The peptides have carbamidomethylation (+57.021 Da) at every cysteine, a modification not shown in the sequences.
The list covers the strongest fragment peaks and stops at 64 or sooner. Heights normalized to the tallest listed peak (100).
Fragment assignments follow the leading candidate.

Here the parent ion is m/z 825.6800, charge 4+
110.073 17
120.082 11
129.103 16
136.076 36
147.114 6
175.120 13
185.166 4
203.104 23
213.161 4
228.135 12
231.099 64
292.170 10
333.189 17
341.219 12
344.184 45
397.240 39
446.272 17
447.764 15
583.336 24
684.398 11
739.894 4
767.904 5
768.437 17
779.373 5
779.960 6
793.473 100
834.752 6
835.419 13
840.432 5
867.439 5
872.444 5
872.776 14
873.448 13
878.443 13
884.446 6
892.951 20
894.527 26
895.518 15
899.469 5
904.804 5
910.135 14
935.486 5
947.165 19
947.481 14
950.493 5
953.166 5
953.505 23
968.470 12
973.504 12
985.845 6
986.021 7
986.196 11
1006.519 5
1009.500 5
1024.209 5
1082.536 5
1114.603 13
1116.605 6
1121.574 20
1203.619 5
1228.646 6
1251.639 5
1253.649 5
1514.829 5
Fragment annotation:
175.120,y1
333.189,y3
446.272,y4
583.336,y5
292.170,y5++
793.473,y7
397.240,y7++
894.527,y8
447.764,y8++
1114.603,y10
1228.646,y11
892.951,y17++
1251.639,y23++
834.752,y23+++
872.444,y24+++
910.135,y25+++
985.845,y27+++
231.099,b2
344.184,b3
684.398,b6
1514.829,b13
899.469,b16++
1121.574,b21++
835.419,y16-H2O++
884.446,y17-NH3++
203.104,a2
185.166,int(IV-CO)
213.161,int(IV)
228.135,int(VQ)
341.219,int(IVQ)
110.073,immonium H
136.076,immonium Y
872.776,y24+++ 13C
Possible sequences:
- TEIVQLLLQHMAHPDAATTNGYTPLHISAR isolated at M+1, 0.75
- TEIVQLLLQ[Deamidated]HMAHPDAATTNGYTPLHISAR, 0.10
Taxon: Homo sapiens; Neutral mass: 3298.691 Da (M+1 peak)

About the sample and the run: Sample organism: Homo sapiens. The protease here was trypsin. Ion dissociation was performed by HCD.